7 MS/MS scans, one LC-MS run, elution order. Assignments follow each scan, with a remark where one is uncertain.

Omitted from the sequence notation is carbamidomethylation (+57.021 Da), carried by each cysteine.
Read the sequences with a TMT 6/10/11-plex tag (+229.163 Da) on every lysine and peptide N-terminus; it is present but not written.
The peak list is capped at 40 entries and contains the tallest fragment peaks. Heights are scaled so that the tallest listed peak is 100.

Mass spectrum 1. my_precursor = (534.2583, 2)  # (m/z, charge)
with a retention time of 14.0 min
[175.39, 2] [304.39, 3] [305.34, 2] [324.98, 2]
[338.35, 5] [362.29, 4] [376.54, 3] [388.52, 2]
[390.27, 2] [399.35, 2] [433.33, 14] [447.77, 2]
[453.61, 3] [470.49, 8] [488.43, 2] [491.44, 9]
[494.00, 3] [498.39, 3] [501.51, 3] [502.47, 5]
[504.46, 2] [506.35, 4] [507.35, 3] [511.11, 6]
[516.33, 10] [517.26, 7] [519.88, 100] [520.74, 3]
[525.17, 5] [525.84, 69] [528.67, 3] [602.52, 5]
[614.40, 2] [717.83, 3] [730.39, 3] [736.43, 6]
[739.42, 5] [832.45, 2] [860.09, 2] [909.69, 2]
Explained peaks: no ion series assigned
Ranking: unidentified
Observed mass: 1066.502 Da

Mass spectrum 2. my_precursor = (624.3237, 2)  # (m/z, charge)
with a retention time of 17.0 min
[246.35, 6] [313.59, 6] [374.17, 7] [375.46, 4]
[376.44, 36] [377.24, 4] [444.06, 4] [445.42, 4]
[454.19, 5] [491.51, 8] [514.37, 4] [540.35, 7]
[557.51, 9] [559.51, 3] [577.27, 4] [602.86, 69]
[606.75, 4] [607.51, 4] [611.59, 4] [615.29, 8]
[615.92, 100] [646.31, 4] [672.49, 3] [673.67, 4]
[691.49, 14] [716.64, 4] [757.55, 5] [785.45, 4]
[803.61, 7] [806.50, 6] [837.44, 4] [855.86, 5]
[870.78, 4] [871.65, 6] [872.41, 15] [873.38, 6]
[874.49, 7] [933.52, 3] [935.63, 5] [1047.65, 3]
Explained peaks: no ion series assigned
Ranking: not identified
Observed mass: 1246.633 Da

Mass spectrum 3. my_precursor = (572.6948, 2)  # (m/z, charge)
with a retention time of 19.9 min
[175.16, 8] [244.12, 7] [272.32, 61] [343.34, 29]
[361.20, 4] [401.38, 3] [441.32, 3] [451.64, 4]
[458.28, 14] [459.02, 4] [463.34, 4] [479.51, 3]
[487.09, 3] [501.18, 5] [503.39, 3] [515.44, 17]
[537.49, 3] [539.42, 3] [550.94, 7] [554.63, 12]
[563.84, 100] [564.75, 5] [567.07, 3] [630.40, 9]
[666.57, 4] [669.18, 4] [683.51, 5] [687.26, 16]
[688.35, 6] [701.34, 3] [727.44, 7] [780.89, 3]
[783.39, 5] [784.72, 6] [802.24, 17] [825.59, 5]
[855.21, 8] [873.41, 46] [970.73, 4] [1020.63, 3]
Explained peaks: no ion series assigned
Ranking: no peptide assigned
Observed mass: 1143.375 Da

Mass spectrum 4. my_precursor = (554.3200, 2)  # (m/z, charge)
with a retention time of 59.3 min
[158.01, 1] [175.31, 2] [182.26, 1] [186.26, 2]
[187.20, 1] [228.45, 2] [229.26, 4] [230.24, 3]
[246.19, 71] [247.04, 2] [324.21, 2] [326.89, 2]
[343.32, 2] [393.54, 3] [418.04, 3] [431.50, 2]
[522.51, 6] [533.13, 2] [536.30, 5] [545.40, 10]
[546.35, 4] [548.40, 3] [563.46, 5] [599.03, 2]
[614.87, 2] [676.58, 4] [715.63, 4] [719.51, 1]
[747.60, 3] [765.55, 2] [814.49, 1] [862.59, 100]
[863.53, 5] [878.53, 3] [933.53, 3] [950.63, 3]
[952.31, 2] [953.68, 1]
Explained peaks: y1 175.31, y2 246.19, y7 715.63, b1 393.54, b3 563.46, b4 676.58, b5 747.60, b6 862.59, b7 933.53, y2-NH3 229.26, y3-H2O 343.32, b6 M+1 863.53
Ranking: {"YGILADAR": "good"}
Modified residues: only the fixed ones | Calculated mass: 1106.6287 Da | From protein: Fermitin family homolog 3 (Fermt3, Q8K1B8) | Protein positions: 83-90 | Observed mass: 1106.625 Da

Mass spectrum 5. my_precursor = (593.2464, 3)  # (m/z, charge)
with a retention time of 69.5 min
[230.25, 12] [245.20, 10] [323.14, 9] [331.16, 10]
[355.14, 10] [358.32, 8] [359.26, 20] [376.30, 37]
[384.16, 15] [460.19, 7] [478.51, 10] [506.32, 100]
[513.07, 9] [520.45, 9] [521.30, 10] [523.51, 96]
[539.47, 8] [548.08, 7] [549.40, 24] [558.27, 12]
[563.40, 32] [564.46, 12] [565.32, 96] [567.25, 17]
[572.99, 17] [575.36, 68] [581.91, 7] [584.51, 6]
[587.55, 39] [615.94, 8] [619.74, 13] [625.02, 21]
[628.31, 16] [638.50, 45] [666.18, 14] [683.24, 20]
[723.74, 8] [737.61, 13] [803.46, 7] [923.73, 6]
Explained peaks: no ion series assigned
Ranking: unknown
Observed mass: 1776.717 Da

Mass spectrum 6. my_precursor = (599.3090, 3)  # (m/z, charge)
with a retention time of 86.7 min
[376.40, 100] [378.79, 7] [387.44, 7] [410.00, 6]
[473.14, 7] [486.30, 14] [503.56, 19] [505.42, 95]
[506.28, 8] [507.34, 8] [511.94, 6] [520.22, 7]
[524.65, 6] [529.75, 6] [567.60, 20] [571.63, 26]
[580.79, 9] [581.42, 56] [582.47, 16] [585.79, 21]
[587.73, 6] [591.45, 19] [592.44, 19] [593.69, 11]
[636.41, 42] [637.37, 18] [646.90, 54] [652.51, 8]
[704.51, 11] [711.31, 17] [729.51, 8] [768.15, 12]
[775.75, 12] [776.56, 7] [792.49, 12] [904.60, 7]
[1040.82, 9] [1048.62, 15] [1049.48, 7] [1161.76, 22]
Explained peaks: no ion series assigned
Ranking: no reliable match
Observed mass: 1794.905 Da

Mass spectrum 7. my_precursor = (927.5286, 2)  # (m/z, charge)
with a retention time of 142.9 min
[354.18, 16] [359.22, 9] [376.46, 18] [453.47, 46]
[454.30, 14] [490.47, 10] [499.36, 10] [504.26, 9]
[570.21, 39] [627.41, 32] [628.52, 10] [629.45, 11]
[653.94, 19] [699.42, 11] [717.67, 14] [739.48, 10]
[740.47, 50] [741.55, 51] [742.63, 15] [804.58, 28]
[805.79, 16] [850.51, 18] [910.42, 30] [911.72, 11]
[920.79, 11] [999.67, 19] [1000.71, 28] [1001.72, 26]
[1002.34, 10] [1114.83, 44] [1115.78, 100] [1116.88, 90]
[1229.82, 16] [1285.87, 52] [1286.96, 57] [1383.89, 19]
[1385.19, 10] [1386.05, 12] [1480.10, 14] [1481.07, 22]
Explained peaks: no ion series assigned
Ranking: no peptide assigned
Observed mass: 1853.043 Da

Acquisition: Taxonomy: Mus musculus. Whole hearts lysed in SDS buffer, reduced/alkylated, methanol/chloroform precipitated, Lys-C/trypsin digested, TMT 10-plex labelled, basic reversed-phase fractionated into 24 fractions, LC-MS/MS on Orbitrap Fusion. The sample: strain: Diversity Outbred; material: heart; mixed in run: 10 mice of ages 6, 12 and 18 months, both sexes. The proteins had been digested by trypsin. Tandem mass spectra were obtained on Orbitrap Fusion by means of CID fragmentation. The fragment scans are low resolution (about ±0.5 m/z).